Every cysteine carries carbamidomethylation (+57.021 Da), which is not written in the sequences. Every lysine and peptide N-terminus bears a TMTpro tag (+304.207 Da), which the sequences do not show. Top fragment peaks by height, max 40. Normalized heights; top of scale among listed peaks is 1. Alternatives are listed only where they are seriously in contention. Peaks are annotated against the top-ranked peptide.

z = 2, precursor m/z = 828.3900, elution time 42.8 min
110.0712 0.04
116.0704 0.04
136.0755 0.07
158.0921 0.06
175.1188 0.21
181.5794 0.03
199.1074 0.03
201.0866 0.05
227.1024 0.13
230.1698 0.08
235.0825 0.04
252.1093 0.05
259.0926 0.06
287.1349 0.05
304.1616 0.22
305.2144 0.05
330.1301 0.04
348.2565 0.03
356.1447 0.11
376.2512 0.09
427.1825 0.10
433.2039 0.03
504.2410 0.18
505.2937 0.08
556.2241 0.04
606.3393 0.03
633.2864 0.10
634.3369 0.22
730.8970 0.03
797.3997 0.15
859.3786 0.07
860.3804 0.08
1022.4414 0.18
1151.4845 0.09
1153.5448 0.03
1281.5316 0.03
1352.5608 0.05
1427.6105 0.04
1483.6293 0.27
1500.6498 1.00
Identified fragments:
ion	m/z
y1	175.1188
y2	304.1616
y3	433.2039
y4	504.2410
y5	633.2864
y7	859.3786
y8	1022.4414
y9	1151.4845
b1	376.2512
b2	505.2937
b3	634.3369
b4	797.3997
y1-NH3	158.0921
y2-NH3	287.1349
a1	348.2565
a3	606.3393
PE-CO internal	199.1074
EA internal	201.0866
PE internal	227.1024
EE internal	259.0926
EEA internal	330.1301
PEE internal	356.1447
PEEA internal	427.1825
PEEAE internal	556.2241
immonium Y	136.0755
cleaved tag	305.2144
y7+i	860.3804
First choice: AEEYPEEAEER
Match probability: 99%
PTMs: only the fixed ones; Formula: C64[13C]7H107N15[15N]2O28; Calculated monoisotopic mass: 1654.7647 Da; Error: +0.5 ppm; Intensity explained: 59%; Backbone bonds with an ion: 9 of 10; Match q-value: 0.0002; Organism: Mus musculus; Measured neutral mass: 1654.765 Da

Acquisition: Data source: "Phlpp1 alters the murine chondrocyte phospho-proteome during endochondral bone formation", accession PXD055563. Origin (species): Mus musculus. Conditions of this sample: material: chondrocytes; extract: total protein (unenriched); fraction: 08. For digestion, trypsin was used. Spectra from Orbitrap Fusion Lumos.